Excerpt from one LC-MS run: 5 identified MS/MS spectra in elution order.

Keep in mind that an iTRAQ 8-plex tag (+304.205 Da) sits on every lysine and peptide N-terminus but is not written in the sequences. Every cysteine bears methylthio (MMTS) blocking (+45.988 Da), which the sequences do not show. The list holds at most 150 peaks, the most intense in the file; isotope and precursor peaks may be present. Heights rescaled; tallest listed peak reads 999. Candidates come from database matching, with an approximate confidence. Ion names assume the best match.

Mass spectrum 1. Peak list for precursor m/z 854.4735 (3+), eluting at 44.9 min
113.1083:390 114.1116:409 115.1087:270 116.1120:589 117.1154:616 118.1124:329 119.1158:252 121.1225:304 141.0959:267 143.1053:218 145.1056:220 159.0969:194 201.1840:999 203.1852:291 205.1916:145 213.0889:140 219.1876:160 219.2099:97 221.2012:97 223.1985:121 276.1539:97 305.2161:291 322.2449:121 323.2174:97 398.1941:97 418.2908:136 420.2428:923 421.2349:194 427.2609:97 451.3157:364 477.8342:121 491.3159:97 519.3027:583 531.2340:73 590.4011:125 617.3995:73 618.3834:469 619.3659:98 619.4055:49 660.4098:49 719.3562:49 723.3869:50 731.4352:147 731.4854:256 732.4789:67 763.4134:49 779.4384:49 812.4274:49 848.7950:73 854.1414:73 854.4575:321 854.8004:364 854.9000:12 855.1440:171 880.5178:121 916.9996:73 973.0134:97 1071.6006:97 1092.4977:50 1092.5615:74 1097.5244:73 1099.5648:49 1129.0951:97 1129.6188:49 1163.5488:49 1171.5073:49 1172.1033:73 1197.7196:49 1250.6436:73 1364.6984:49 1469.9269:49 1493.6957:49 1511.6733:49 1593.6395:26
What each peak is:
  113.1083 tag reporter
  114.1116 tag reporter
  115.1087 tag reporter
  116.1120 tag reporter
  117.1154 tag reporter
  118.1124 tag reporter
  119.1158 tag reporter
  121.1225 tag reporter
  305.2161 tag ion
  420.2428 b1
  451.3157 y1
  477.8342 y3++
  491.3159 a2
  519.3027 b2
  618.3834 b3
  848.7950 precursor-NH3+++
  1071.6006 y14++
  1092.5615 b7
Interpretation: DVVICPDASLEDAKK (fairly high, 90%)
PTMs: only the fixed ones | Share of listed intensity explained: 47% | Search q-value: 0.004 | Neutral mass: 2560.399 Da

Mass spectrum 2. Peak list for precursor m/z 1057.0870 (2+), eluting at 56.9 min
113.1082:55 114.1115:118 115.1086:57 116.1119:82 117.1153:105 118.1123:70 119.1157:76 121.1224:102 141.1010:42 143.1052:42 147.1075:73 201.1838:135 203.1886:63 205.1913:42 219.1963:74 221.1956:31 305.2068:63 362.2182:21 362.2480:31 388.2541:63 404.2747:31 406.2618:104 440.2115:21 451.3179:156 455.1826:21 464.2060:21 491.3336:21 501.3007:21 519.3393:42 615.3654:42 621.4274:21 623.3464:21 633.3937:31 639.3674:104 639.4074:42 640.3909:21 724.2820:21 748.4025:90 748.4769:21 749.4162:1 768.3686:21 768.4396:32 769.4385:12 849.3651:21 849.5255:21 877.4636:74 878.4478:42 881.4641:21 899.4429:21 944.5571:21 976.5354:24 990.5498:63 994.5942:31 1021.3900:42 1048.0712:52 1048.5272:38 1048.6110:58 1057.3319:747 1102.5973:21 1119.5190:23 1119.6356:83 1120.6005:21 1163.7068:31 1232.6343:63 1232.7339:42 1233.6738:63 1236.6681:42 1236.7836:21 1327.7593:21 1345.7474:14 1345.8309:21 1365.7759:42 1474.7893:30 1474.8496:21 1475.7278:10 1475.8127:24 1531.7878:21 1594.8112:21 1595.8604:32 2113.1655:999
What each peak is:
  113.1082 tag reporter
  114.1115 tag reporter
  115.1086 tag reporter
  116.1119 tag reporter
  117.1153 tag reporter
  118.1123 tag reporter
  119.1157 tag reporter
  121.1224 tag reporter
  406.2618 b1
  451.3179 y1
  519.3393 b2
  615.3654 b3-H2O
  633.3937 b3
  639.3674 y3
  748.4025 b4
  877.4636 b5
  990.5498 b6
  994.5942 y6
  1048.0712 precursor-H2O++
  1327.7593 b9-H2O
  1345.7474 b9
  1365.7759 y9
  1474.7893 b10
  1531.7878 b11
  1594.8112 y11
  2113.1655 precursor
Interpretation: TLNDELEIIEGMK (high, 99%)
PTMs: only the fixed ones | Share of listed intensity explained: 50% | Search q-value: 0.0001 | Neutral mass: 2112.159 Da

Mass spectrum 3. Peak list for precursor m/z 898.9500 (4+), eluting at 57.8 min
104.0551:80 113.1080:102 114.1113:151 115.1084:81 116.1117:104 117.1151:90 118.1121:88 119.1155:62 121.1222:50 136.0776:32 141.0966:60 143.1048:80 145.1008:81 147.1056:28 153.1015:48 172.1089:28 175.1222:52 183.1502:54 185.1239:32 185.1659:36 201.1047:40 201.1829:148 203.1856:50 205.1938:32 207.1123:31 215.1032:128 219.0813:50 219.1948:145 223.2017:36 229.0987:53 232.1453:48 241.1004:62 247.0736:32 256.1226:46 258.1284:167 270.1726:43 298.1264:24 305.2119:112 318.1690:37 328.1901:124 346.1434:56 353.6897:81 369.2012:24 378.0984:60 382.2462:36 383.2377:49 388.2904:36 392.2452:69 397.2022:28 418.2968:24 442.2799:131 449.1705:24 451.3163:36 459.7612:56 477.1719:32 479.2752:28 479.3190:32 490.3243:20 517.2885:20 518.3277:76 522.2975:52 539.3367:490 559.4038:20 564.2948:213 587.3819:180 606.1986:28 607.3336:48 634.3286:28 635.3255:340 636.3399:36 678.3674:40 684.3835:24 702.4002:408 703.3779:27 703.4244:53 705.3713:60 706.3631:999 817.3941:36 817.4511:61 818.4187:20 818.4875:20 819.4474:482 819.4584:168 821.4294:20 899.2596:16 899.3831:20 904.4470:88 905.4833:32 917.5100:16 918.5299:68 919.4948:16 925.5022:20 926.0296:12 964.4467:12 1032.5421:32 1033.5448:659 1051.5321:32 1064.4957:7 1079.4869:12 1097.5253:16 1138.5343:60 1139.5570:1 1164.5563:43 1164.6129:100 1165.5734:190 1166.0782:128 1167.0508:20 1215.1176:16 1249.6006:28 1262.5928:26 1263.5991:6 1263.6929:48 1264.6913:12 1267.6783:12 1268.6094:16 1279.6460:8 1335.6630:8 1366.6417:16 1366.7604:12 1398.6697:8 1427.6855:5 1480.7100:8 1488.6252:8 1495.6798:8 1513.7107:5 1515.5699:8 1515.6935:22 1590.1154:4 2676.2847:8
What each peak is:
  104.0551 M immonium
  113.1080 tag reporter
  114.1113 tag reporter
  115.1084 tag reporter
  116.1117 tag reporter
  117.1151 tag reporter
  118.1121 tag reporter
  119.1155 tag reporter
  121.1222 tag reporter
  136.0776 Y immonium
  175.1222 y1
  215.1032 internal-VD
  219.0813 internal-DM-CO
  232.1453 y2
  247.0736 internal-DM
  270.1726 y5++
  305.2119 tag ion
  328.1901 internal-IVD
  346.1434 internal-VDM
  378.0984 internal-PMC
  392.2452 b1
  442.2799 y4
  522.2975 y5-NH3
  539.3367 y5
  564.2948 b3
  587.3819 internal-PGK
  607.3336 a4
  635.3255 b4
  702.4002 y6
  706.3631 b5
  819.4474 b6
  904.4470 y8
  918.5299 b7
  925.5022 b13++
  1033.5448 b8
  1051.5321 y9
  1138.5343 y10
  1164.6129 b9
  1165.5734 y18++
  1166.0782 y18++ 13C
  1215.1176 y19++
  1249.6006 y11-H2O
  1366.6417 y12
  1515.6935 y13
Interpretation: SGDAAIVDMVPGKPMCVESFSDYPPLGR (high, 99%)
PTMs: only the fixed ones | Share of listed intensity explained: 68% | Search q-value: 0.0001 | Neutral mass: 3591.771 Da

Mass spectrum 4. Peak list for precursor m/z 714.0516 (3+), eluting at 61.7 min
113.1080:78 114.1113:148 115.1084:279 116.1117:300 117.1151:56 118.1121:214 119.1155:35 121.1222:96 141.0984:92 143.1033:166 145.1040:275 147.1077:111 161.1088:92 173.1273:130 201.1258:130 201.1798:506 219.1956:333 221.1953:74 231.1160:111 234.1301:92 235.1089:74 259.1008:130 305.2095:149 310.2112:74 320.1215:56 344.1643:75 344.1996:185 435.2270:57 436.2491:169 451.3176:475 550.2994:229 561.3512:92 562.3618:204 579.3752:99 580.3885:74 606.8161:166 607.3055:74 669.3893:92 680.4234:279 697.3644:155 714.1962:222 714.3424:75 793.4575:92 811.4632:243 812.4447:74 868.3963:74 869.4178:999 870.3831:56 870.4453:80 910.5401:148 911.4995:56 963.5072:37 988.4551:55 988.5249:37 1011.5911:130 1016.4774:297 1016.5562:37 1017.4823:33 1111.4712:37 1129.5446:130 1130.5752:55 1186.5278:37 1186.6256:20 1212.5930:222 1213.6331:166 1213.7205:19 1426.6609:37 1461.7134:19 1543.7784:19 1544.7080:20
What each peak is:
  113.1080 tag reporter
  114.1113 tag reporter
  115.1084 tag reporter
  116.1117 tag reporter
  117.1151 tag reporter
  118.1121 tag reporter
  119.1155 tag reporter
  121.1222 tag reporter
  231.1160 internal-VM
  305.2095 tag ion
  320.1215 internal-FGD
  436.2491 b1
  451.3176 y1
  550.2994 b2
  579.3752 y2
  680.4234 y3
  697.3644 b3
  793.4575 y4-H2O
  811.4632 y4
  869.4178 b5
  910.5401 y5
  1011.5911 y6
  1016.4774 b6
  1017.4823 b6 13C
  1129.5446 b7
  1212.5930 b8-H2O
  1543.7784 b11-H2O
Interpretation: MNFGDFLTVMTQK (high, 99%)
PTMs: only the fixed ones | Share of listed intensity explained: 54% | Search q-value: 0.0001 | Neutral mass: 2139.133 Da

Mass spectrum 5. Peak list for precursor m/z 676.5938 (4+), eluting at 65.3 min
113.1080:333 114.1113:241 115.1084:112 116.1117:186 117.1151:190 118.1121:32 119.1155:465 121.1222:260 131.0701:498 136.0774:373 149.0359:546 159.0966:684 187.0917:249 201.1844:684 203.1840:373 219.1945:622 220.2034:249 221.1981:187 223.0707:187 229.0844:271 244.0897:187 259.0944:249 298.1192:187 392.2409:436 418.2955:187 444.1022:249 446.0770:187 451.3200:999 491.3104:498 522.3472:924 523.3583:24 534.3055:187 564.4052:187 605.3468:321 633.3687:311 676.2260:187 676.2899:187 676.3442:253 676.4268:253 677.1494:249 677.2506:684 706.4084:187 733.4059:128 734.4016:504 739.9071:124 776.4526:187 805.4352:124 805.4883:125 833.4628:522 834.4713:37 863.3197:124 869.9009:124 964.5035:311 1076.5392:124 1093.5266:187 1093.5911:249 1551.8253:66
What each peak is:
  113.1080 tag reporter
  114.1113 tag reporter
  115.1084 tag reporter
  116.1117 tag reporter
  117.1151 tag reporter
  118.1121 tag reporter
  119.1155 tag reporter
  121.1222 tag reporter
  392.2409 b1
  451.3200 y1
  491.3104 b2
  522.3472 y2
  605.3468 b3
  734.4016 b4
  833.4628 b5
  834.4713 b5 13C
  964.5035 b6
  1076.5392 b7-NH3
  1093.5266 b7
Interpretation: SVNEVMEWMNNVMNAQAK (fairly high, 90%)
PTMs: only the fixed ones | Share of listed intensity explained: 40% | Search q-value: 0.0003 | Neutral mass: 2702.346 Da

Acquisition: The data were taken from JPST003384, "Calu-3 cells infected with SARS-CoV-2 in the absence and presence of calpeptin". Species: Homo sapiens. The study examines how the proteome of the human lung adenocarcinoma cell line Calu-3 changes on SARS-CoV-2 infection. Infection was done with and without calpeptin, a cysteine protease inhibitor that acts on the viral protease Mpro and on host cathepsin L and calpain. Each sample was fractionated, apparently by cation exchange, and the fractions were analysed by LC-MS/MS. Cell lysate proteins digested and fractionated (apparently cation exchange, CEX fractions); 85 min LC gradient on a TripleTOF 5600. Conditions of this sample: strain: Calu-3; material: cells. The enzyme used for digestion was trypsin. Tandem mass spectra were obtained on TripleTOF 5600.